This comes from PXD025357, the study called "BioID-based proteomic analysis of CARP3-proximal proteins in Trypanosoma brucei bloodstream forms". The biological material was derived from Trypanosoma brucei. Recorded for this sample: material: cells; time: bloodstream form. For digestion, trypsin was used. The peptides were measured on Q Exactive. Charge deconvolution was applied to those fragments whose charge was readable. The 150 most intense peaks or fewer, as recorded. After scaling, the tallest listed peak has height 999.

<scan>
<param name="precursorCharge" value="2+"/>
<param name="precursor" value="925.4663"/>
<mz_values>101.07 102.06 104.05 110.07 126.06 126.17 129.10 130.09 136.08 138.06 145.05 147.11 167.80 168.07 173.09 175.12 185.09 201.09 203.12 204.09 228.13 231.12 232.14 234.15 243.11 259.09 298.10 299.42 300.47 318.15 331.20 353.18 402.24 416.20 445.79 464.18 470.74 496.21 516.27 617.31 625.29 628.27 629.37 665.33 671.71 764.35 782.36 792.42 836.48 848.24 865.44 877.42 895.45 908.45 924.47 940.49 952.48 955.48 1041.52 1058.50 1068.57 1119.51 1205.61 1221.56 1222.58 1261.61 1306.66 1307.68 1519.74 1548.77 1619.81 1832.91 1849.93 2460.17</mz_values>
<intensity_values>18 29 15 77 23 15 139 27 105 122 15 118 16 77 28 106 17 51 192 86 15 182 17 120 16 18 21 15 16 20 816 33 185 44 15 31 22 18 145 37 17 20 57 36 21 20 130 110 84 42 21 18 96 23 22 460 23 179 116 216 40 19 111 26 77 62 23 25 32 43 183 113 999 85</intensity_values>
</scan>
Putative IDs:
1) MVANQTHIYYINAPSK | almost certain, 99%
PTMs: none; Monoisotopic mass: 1848.9193 Da; Intensity explained: 69%; Bonds covered: 14 of 15; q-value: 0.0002; Protein: Heat shock protein, mitochondrial, putative (Tb11.02.0250, Q386P5); Organism: Trypanosoma brucei; Measured neutral mass: 1848.918 Da; Residues whose order the peaks leave open: M1-V2
Matched peaks: immonium Q (101.07); immonium M (104.05); immonium H (110.07); y1-H2O (129.10); y1-NH3 (130.09); immonium Y (136.08); y1 (147.11); int PS (185.09); a2 (203.12); int IN (228.13); b2 (231.12); y2 (234.15); int NQ (243.11); y3 (331.20); y4 (402.24); b4 (416.20); y5 (516.27); b6-NH3 (628.27); y6 (629.37); b7-H2O (764.35); b7 (782.36); y7 (792.42); b8-H2O (877.42); b8 (895.45); y8 (955.48); b9 (1058.50); y9 (1068.57); y10 (1205.61); b10 (1221.56); y11 (1306.66); b13 (1519.74); y13 (1548.77); y14 (1619.81); precursor (1849.93)